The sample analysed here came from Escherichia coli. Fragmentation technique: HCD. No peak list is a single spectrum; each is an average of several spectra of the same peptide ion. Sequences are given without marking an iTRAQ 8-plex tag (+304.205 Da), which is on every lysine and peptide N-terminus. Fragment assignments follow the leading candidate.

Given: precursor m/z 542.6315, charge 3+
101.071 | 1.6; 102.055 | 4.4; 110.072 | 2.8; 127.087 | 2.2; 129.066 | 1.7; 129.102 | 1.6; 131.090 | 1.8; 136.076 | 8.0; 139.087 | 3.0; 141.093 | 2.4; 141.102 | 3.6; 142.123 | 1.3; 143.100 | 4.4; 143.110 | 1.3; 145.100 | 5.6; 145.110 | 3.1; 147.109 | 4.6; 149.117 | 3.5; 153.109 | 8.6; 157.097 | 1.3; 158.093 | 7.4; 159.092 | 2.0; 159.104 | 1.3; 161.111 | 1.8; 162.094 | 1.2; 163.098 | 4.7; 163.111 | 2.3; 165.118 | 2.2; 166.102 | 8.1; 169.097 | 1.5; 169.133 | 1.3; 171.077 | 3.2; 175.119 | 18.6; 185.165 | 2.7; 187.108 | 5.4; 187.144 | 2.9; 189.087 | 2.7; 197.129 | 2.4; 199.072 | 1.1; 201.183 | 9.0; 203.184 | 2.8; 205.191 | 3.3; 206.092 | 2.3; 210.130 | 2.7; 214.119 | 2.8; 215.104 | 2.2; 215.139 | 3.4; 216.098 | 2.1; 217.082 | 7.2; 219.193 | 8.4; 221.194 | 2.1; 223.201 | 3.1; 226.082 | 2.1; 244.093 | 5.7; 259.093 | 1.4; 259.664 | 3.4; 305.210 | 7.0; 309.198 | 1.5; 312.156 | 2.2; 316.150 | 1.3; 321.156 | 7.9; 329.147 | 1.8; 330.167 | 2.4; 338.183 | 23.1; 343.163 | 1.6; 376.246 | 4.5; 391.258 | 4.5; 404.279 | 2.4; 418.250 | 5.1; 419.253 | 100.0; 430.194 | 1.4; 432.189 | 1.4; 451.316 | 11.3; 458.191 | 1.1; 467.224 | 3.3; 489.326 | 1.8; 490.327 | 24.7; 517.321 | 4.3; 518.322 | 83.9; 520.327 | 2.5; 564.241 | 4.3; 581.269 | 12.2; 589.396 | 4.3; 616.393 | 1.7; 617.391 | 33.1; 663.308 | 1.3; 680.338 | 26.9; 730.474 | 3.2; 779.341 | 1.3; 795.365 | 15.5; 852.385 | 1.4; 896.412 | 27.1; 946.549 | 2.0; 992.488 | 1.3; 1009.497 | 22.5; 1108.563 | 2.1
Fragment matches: y1 at 175.12, y2 at 338.18, y3 at 467.22, y4 at 581.27, y5 at 680.34, y6 at 795.37, y7 at 896.41, y8 at 1009.50, y9 at 1108.56, b1 at 419.25, b2 at 518.32, b3 at 617.39, b4 at 730.47, b6 at 946.55, y1-NH3 at 158.09, y2-NH3 at 321.16, y4-NH3 at 564.24, y5-NH3 at 663.31, a1 at 391.26, a2 at 490.33, a3 at 589.40, internal-DV-CO at 187.11, internal-IT-CO at 187.14, internal-TD-CO at 189.09, internal-IT-H2O at 197.13, internal-TD-H2O at 199.07, internal-VN at 214.12, internal-DV at 215.10, internal-IT at 215.14, internal-NE-CO at 216.10, internal-TD at 217.08, internal-NE-H2O at 226.08, internal-NE at 244.09, internal-ITD-H2O at 312.16, internal-TDV at 316.15, internal-DVN at 329.15, internal-ITD at 330.17, internal-VNE at 343.16, internal-TDVN at 430.19, internal-DVNE at 458.19, imm(E) at 102.06, imm(Y) at 136.08, whole tag at 305.21
Leading candidate: NVVITDVNEYR 0.99
Modified residues: only the fixed ones
Share of listed intensity explained: 75%
Backbone bonds with an ion: 10 of 10
Protein match: L-threonine 3-dehydrogenase (tdh, P07913)
Species: Escherichia coli